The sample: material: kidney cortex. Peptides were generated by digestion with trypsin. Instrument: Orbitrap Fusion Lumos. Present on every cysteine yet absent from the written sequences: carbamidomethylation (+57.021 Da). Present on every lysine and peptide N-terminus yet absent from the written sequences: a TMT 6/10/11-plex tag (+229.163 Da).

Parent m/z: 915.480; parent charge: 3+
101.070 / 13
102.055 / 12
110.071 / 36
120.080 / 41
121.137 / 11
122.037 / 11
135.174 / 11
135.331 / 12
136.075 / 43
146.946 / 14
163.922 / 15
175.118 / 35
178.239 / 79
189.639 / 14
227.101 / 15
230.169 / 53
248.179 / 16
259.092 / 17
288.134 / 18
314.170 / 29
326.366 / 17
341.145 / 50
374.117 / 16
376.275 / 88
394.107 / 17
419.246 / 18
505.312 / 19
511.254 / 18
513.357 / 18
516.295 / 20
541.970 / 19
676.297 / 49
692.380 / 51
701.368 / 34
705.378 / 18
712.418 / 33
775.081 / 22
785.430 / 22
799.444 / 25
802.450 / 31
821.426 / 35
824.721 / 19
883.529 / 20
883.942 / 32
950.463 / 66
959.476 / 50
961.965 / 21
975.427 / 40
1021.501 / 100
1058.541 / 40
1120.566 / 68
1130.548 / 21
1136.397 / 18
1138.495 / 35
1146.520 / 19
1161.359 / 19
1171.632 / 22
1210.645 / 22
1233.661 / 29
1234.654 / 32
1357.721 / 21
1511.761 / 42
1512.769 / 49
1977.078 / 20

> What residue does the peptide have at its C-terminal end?
Arginine, i.e. R.

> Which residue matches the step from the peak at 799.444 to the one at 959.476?
The two peaks differ by 160.032; this matches cysteine (C) with carbamidomethylation, residue mass 160.031.

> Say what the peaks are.
ion	m/z
immonium Q	101.07
immonium E	102.06
immonium F	120.08
y1	175.12
intact tag	230.17
internal PDQ	341.15
internal DEE	374.12
y3	419.25
y4	516.30
b4	692.38
y6	712.42
y7	799.44
b5	821.43
b6	950.46
y8	959.48
b7	1021.50
y9	1058.54
b8	1120.57
y10	1171.63
b9	1233.66
b9 13C	1234.65
y13	1511.76
y13 13C	1512.77

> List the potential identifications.
FSLDEEAVLPDQIVCSPVPMLR (very strong)

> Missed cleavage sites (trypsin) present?
Missed sites: 0.

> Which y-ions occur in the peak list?
y1, y3, y4, y6, y7, y8, y9, y10 and y13.

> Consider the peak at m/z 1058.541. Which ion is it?
Peak at m/z 1058.541, assigned y9: the last 9 residues (VCSPVPMLR), charge 1+.

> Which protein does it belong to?
5'-3' exoribonuclease (XRN2, A0ABI7VXA7), residues 722 to 743.